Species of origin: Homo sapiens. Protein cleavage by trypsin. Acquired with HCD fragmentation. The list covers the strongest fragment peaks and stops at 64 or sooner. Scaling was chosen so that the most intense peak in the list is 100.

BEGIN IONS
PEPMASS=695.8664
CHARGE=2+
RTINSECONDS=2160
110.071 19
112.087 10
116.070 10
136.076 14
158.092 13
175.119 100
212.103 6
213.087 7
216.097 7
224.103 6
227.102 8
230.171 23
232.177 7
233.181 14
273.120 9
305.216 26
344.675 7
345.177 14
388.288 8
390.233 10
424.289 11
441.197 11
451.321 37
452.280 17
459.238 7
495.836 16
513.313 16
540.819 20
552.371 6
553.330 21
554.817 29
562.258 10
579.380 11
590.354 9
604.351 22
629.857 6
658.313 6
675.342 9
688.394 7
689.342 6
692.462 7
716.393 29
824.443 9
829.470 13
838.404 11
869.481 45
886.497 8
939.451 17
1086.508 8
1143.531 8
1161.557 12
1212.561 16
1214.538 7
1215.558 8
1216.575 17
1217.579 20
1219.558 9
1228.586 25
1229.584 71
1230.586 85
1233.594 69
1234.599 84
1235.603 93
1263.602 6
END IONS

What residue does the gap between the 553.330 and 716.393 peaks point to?
The separation is 163.063, consistent with tyrosine (Y) at residue mass 163.063.

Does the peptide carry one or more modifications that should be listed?
Yes. On the peptide: a TMTpro tag on the N-terminus.

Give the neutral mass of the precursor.
Result 1389.718 Da; calc: (m/z − 1.00728) × 2.

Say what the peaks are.
112.087 is imm R-NH3, 136.076 is imm Y, 158.092 is y(1)-NH3, 175.119 is y(1), 273.120 is y(2)-NH3, 305.216 is cleaved tag, 424.289 is a(1), 452.280 is b(1), 553.330 is b(2), 562.258 is y(5), 658.313 is y(6)-NH3, 675.342 is y(6), 688.394 is a(3), 716.393 is b(3), 829.470 is b(4), 838.404 is y(7), 886.497 is b(5), 939.451 is y(8)

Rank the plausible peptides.
(tmtpro)-FTYLGSQDR
How sure: high